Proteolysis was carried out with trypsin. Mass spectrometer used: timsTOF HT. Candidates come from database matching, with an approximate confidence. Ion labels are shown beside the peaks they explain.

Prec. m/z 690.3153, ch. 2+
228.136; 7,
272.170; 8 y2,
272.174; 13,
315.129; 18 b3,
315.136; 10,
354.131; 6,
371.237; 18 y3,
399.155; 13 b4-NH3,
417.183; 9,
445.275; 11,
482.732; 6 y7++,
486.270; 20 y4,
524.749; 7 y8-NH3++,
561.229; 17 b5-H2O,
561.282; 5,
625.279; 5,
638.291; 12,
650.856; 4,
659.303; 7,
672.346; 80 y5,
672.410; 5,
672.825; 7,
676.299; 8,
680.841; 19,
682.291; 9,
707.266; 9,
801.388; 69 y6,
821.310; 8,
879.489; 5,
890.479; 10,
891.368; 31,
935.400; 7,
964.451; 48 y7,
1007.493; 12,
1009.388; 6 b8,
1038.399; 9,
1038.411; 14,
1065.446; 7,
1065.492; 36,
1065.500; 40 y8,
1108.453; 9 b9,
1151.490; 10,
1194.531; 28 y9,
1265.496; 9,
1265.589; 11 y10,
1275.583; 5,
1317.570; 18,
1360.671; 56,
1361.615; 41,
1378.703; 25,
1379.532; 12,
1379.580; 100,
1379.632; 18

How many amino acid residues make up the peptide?
Peptide length = 11 residues.

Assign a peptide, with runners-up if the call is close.
1) NAETYEWDVPR [secure, 99%]

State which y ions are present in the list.
y2, y3, y4, y5, y6, y7, y8, y9 and y10.

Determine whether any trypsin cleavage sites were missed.
None present.

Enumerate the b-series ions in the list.
b3, b8 and b9.